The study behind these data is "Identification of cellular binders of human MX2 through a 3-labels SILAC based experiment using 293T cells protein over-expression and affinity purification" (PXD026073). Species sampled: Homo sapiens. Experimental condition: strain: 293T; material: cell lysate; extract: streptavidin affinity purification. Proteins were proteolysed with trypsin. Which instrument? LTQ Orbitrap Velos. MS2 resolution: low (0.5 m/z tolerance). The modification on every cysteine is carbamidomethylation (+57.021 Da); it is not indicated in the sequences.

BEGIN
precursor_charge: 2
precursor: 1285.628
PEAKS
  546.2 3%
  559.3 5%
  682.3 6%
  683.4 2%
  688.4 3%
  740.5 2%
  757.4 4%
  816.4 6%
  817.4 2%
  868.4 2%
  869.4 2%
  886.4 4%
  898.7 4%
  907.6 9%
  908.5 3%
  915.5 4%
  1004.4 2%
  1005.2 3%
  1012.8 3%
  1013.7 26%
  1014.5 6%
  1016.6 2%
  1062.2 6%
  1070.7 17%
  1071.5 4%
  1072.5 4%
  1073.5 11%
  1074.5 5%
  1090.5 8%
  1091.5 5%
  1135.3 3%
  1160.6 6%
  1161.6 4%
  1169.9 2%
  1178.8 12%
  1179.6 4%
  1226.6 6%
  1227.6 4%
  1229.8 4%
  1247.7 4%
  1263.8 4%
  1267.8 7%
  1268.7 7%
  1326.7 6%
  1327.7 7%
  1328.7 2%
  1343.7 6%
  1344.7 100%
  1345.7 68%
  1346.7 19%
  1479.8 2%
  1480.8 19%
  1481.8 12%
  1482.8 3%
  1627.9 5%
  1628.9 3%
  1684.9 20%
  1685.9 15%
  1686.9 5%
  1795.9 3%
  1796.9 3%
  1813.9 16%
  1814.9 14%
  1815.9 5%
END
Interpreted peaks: {"1344.7": "y12", "1345.7": "y12 iso1", "1013.7": "y18^2+", "1684.9": "y15", "1480.8": "y13", "1070.7": "y19^2+", "1813.9": "y16", "1685.9": "y15 iso1", "1814.9": "y16 iso1", "1178.8": "y21^2+", "1481.8": "y13 iso1", "1073.5": "y9", "907.6": "y16^2+", "1090.5": "b10", "1327.7": "y12-NH3", "1326.7": "y12-H2O", "1226.6": "b11", "1160.6": "y10", "816.4": "y6", "1074.5": "y9 iso1", "1091.5": "b10 iso1", "559.3": "y4", "1627.9": "y14", "757.4": "b7", "1072.5": "b10-H2O", "886.4": "b8", "1247.7": "y11", "1227.6": "b11 iso1", "1161.6": "y10 iso1", "915.5": "y7", "1628.9": "y14 iso1", "688.4": "y5", "1795.9": "y16-H2O", "1135.3": "y20^2+", "1016.6": "y8", "1479.8": "b14-H2O", "869.4": "b8-NH3", "817.4": "y6 iso1", "1328.7": "y12-NH3 iso1", "868.4": "b8-H2O"}
First choice: ITSENPDEGFK[Label:13C(6)15N(2)]PSSGTVQELNFR[Label:13C(6)15N(4)] (confidence 0.99)
Molecular formula: C98[13C]12H170N24[15N]6O40
Theoretical neutral mass: 2569.2415 Da
Intensity explained: 80%
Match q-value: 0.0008
Neutral mass: 2569.241 Da